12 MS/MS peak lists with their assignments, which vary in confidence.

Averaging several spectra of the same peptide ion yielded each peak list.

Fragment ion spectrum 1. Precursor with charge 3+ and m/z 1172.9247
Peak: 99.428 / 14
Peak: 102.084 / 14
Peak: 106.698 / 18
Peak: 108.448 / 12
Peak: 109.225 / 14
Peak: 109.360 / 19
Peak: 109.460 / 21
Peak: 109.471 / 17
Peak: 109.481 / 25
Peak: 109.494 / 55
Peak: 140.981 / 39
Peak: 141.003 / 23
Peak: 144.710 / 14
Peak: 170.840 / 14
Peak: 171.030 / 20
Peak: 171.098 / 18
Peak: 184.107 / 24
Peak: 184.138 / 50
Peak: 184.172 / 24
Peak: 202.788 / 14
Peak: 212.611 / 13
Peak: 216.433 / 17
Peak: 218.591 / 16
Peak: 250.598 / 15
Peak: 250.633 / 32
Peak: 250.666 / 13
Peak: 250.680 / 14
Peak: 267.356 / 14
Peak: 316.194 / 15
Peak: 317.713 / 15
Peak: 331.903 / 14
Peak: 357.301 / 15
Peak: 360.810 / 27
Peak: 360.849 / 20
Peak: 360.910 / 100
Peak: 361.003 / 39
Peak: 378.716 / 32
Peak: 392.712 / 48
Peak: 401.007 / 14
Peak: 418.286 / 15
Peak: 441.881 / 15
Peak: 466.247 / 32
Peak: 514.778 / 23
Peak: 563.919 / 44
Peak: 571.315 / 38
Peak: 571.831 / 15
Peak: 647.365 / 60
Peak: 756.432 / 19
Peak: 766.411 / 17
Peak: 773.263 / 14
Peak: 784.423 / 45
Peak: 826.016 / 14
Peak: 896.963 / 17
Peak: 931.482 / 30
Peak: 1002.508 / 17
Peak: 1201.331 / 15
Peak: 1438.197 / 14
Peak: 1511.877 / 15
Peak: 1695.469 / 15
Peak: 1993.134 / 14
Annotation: 418.286: b1+ +[+304.2054]-L; 647.365: b3+ +ND; 784.423: b4+ +H; 392.712: b4++; 931.482: b5+ +F; 466.247: b5++; 514.778: b6++ +P; 571.315: b7++ +L; 766.411: b4-H2O+; 756.432: a4+
Candidate: [+304.2054]-LNDHFPLVVWQTGSGTQSNMNANEVIANR
Confidence in the match: about even, 60%
Lower-ranked matches: -

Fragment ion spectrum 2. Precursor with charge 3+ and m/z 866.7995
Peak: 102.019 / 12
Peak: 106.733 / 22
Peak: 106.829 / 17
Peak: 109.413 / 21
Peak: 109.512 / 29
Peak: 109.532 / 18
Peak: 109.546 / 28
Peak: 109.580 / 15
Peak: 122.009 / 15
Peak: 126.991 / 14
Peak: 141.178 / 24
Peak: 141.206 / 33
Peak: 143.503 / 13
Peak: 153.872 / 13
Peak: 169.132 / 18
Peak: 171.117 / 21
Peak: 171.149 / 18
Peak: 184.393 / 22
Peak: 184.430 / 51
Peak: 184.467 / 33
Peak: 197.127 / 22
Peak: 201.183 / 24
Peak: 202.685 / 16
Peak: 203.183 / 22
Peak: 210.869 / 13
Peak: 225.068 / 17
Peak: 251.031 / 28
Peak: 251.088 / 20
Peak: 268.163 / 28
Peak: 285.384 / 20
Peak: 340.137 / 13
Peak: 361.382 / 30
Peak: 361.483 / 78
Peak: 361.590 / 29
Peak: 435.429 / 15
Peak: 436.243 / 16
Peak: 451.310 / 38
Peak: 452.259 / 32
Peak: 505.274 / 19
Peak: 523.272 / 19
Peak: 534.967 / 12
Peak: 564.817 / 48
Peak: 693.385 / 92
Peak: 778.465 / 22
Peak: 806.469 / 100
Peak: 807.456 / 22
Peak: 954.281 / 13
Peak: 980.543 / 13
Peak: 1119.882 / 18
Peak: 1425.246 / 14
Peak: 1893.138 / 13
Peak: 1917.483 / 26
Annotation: 451.310: y1+ +K[+304.2054]; 980.543: y7+; 436.243: b1+ +[+304.2054]-M; 523.272: b2+ +S; 693.385: b4+ +LG; 806.469: b5+ +L; 505.274: b2-H2O+; 778.465: a5+; 268.163: int(GLP)
Candidate: [+304.2054]-MSLGLPVAATVNC[+57.0215]ADNTGAK[+304.2054]
Confidence in the match: highly likely, 90%
Lower-ranked matches: -
Source protein: Large ribosomal subunit protein uL14x/uL14z/uL14y (RPL23A, P49690)

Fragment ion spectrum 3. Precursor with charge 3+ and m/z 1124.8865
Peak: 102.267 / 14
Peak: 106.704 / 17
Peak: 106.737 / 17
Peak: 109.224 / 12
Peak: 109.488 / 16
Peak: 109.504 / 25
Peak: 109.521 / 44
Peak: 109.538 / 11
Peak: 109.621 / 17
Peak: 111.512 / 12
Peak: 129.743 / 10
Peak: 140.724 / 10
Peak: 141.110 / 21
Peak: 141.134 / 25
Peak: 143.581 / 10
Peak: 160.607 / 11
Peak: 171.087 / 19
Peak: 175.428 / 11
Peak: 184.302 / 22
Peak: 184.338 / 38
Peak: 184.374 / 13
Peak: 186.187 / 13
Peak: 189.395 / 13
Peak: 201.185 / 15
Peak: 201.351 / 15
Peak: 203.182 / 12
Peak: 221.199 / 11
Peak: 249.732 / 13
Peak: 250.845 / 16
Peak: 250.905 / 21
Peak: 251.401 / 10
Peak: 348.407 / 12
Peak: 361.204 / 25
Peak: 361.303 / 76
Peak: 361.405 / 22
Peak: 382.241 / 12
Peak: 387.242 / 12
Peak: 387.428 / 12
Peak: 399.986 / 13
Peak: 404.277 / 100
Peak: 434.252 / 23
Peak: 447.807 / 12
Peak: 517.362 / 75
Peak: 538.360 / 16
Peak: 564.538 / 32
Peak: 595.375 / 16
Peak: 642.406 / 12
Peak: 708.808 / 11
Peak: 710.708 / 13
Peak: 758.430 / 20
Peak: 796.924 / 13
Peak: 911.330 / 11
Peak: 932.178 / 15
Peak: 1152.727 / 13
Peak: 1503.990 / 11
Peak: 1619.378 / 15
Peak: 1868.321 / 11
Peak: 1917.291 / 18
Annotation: 538.360: y2+ +SK[+304.2054]; 595.375: y3+ +G; 758.430: y4+ +Y; 404.277: b1+ +[+304.2054]-V; 517.362: b2+ +I
Candidate: [+304.2054]-VIPNFMC[+57.0215]QGGDFTAGNGTGGESIYGSK[+304.2054]
Confidence in the match: about even, 60%
Lower-ranked matches: -

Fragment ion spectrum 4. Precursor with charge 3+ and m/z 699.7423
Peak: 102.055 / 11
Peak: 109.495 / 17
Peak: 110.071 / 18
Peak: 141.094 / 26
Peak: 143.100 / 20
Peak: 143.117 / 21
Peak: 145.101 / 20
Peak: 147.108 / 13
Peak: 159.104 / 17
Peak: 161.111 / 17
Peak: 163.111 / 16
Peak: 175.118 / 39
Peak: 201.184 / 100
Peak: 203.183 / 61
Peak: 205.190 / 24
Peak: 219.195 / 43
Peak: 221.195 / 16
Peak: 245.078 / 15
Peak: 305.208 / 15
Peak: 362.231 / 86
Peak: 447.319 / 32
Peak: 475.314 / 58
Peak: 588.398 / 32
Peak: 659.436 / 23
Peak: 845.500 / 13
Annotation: 175.118: y1+ +R; 362.231: b1+ +[+304.2054]-G; 475.314: b2+ +I; 588.398: b3+ +L; 659.436: b4+ +A; 845.500: b6+ +AD; 447.319: a2+; 102.055: Imm-E; 305.208: tag ion
Candidate: [+304.2054]-GILAADESTGTIGK[+304.2054]R
Confidence in the match: highly likely, 90%
Lower-ranked matches: -

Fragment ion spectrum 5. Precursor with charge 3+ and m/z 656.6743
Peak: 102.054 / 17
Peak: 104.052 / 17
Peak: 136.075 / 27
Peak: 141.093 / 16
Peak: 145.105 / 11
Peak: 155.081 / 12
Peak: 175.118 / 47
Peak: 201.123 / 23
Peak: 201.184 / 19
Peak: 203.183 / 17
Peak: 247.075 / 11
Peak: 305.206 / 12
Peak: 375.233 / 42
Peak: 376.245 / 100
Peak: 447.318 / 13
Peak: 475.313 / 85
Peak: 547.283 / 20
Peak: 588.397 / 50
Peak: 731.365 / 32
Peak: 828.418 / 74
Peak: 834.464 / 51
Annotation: 175.118: y1+ +R; 375.233: y3+ +SI; 376.245: b1+ +[+304.2054]-A; 475.313: b2+ +V; 588.397: b3+ +L; 834.464: b5+ +MD; 731.365: y7-CH4SO+; 828.418: y8-CH4SO+; 447.318: a2+; 155.081: int(PG); 201.123: int(SI); 247.075: int(MD); 102.054: Imm-E; 104.052: Imm-M; 305.206: tag ion
Candidate: [+304.2054]-AVLMDLEPGTM[+15.9949]DSIR
Confidence in the match: about even, 45%
Lower-ranked matches: [+304.2054]-AVLMDLEPGTM[+15.9949]DSLR (about even, 45%)
The I/L forms fit the peaks equally well.

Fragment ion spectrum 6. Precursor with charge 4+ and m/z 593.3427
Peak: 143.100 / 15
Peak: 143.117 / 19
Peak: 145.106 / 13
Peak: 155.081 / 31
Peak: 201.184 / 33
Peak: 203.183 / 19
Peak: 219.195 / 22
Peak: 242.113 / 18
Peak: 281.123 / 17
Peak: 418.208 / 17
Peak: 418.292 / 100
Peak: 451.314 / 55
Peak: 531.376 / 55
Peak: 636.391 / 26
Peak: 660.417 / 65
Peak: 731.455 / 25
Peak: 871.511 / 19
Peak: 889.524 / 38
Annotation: 451.314: y1+ +K[+304.2054]; 636.391: y3+ +GQ; 418.292: b1+ +[+304.2054]-L; 531.376: b2+ +L; 660.417: b3+ +E; 731.455: b4+ +A; 889.524: b6+ +TG; 871.511: b6-H2O+; 155.081: int(PG); 242.113: int(PGS)
Candidate: [+304.2054]-LLEATGISTVPGSGFGQK[+304.2054]
Confidence in the match: highly likely, 90%
Lower-ranked matches: -

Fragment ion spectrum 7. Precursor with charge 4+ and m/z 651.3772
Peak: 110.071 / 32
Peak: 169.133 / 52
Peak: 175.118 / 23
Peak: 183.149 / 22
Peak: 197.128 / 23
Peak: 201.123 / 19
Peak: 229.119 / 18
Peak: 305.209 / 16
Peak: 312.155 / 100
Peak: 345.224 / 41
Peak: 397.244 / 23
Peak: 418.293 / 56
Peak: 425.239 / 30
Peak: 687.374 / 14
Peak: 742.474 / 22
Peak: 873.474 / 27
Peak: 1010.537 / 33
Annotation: 175.118: y1+ +R; 345.224: y3+ +VA; 687.374: y6+ +QVD; 873.474: y8+ +SV; 1010.537: y9+ +H; 418.293: b1+ +[+304.2054]-I; 742.474: b4+ +NPL; 169.133: int(VP-CO); 197.128: int(VP); 201.123: int(DL-CO); 229.119: int(DL); 312.155: int(PVD); 425.239: int(PVDL); 110.071: Imm-H; 305.209: tag ion
Candidate: [+304.2054]-INPLVPVDLVIDHSVQVDVAR
Confidence in the match: highly likely, 90%
Lower-ranked matches: -

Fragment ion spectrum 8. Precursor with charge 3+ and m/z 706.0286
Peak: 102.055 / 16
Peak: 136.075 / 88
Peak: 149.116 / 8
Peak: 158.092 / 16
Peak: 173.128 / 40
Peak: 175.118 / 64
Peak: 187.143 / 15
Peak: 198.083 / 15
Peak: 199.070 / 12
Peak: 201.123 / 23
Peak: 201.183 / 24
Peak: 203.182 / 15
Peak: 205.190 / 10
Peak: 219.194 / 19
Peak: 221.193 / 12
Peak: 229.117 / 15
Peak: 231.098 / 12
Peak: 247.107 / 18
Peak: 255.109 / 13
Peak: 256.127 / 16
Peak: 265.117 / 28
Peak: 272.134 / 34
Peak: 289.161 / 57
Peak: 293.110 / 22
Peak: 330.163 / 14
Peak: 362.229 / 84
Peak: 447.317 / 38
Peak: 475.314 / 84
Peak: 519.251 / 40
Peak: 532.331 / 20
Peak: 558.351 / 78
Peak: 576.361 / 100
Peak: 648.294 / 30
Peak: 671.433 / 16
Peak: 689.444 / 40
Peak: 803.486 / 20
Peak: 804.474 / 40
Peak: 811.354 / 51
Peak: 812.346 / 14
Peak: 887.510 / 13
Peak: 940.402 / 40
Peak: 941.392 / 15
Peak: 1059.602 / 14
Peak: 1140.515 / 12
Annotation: 175.118: y1+ +R; 289.161: y2+ +N; 519.251: y4+ +TE; 648.294: y5+ +E; 811.354: y6+ +Y; 940.402: y7+ +E; 1140.515: y9+ +TV; 362.229: b1+ +[+304.2054]-G; 475.314: b2+ +I; 576.361: b3+ +T; 689.444: b4+ +I; 804.474: b5+ +N[+0.9840]; 158.092: y1-NH3+; 272.134: y2-NH3+; 558.351: b3-H2O+; 671.433: b4-H2O+; 887.510: b6-H2O+; 1059.602: b8-H2O+; 447.317: a2+; 173.128: int(TV-CO); 201.123: int(TV); 229.117: int(IN[+0.9840]); 231.098: int(ET); 265.117: int(EY-CO); 293.110: int(EY); 330.163: int(TIN[+0.9840]); 102.055: Imm-E; 136.075: Imm-Y; 812.346: y6+ isotope; 941.392: y7+ isotope
Candidate: [+304.2054]-GITIN[+0.9840]TATVEYETENR
Confidence in the match: almost certain, 99%
Lower-ranked matches: -
Source protein: Elongation factor Tu, chloroplastic (TUFA, P17745)

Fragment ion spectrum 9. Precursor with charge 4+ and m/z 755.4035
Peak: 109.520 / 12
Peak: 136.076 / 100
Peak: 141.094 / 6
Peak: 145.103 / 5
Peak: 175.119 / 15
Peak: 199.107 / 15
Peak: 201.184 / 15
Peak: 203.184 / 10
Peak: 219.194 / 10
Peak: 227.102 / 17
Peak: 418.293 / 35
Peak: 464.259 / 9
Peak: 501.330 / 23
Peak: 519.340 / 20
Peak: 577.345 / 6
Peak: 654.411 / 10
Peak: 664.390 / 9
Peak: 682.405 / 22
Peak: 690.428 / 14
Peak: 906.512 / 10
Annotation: 175.119: y1+ +R; 464.259: y4+ +AAF; 577.345: y5+ +L; 690.428: y6+ +I; 906.512: y8+ +TD; 418.293: b1+ +[+304.2054]-L; 519.340: b2+ +T; 682.405: b3+ +Y; 501.330: b2-H2O+; 664.390: b3-H2O+; 654.411: a3+; 199.107: int(TP); 227.102: int(PE); 136.076: Imm-Y
Candidate: [+304.2054]-LTYYTPEYETK[+304.2054]DTDILAAFR
Confidence in the match: highly likely, 90%
Lower-ranked matches: -
Source protein: Ribulose bisphosphate carboxylase large chain (rbcL, O03042)

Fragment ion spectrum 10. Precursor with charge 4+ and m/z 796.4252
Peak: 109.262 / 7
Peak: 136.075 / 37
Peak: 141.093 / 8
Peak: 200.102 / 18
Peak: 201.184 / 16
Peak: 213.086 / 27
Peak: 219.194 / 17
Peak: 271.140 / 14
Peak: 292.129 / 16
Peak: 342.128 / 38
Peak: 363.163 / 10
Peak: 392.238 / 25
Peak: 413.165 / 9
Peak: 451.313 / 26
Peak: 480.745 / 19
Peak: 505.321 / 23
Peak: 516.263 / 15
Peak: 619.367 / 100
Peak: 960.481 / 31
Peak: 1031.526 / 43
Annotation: 451.313: y1+ +K[+304.2054]; 392.238: b1+ +[+304.2054]-S; 505.321: b2+ +I; 619.367: b3+ +N; 960.481: b6+ +PDE; 1031.526: b7+ +A; 200.102: int(QA); 213.086: int(PD); 271.140: int(QAA); 292.129: int(AYG); 342.128: int(PDE); 363.163: int(AYGA); 413.165: int(PDEA); 136.075: Imm-Y
Candidate: [+304.2054]-SINPDEAVAYGAAVQAAILSGEGNEK[+304.2054]
Confidence in the match: about even, 60%
Lower-ranked matches: -

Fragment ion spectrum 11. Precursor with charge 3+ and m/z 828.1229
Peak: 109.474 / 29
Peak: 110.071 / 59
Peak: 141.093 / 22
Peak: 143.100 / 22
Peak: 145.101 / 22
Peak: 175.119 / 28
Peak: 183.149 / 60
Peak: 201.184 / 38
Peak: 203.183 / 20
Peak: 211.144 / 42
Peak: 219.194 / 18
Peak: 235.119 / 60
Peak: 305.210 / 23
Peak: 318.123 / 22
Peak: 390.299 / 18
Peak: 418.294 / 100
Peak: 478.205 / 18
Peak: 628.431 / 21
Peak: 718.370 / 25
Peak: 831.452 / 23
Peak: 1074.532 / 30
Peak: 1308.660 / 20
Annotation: 175.119: y1+ +R; 718.370: y6+; 831.452: y7+ +I; 1074.532: y9+ +NE; 1308.660: y11+ +PH; 418.294: b1+ +[+304.2054]-I; 628.431: b3+ +PL; 318.123: y2-NH3+; 390.299: a1+; 183.149: int(PL-CO); 211.144: int(PL); 235.119: int(PH); 478.205: int(PHNE); 110.071: Imm-H; 305.210: tag ion
Candidate: [+304.2054]-IPLFSAAGLPHNEIAAQIC[+57.0215]R
Confidence in the match: highly likely, 90%
Lower-ranked matches: -

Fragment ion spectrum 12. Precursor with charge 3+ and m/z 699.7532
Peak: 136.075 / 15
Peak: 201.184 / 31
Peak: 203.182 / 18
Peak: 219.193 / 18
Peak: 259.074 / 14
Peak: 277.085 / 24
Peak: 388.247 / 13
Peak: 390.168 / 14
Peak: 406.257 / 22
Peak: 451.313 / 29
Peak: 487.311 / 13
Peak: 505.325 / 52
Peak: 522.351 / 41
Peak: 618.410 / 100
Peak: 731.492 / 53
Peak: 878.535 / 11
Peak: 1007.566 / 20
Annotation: 451.313: y1+ +K[+304.2054]; 522.351: y2+ +A; 406.257: b1+ +[+304.2054]-T; 505.325: b2+ +V; 618.410: b3+ +L; 731.492: b4+ +I; 1007.566: b6+ +M[+15.9949]E; 487.311: b2-H2O+; 259.074: int(M[+15.9949]E-H2O); 277.085: int(M[+15.9949]E); 390.168: int(IM[+15.9949]E)
Candidate: [+304.2054]-TVLIM[+15.9949]ELIN[+0.9840]NIAK[+304.2054]
Confidence in the match: about even, 60%
Lower-ranked matches: [+304.2054]-TVLIM[+15.9949]ELINN[+0.9840]IAK[+304.2054] (less likely, 35%)
Same sequence; the site is what is uncertain.
Source protein: ATP synthase subunit beta, chloroplastic (atpB, P19366)

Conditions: Species sampled: Arabidopsis thaliana. The data were collected using HCD fragmentation.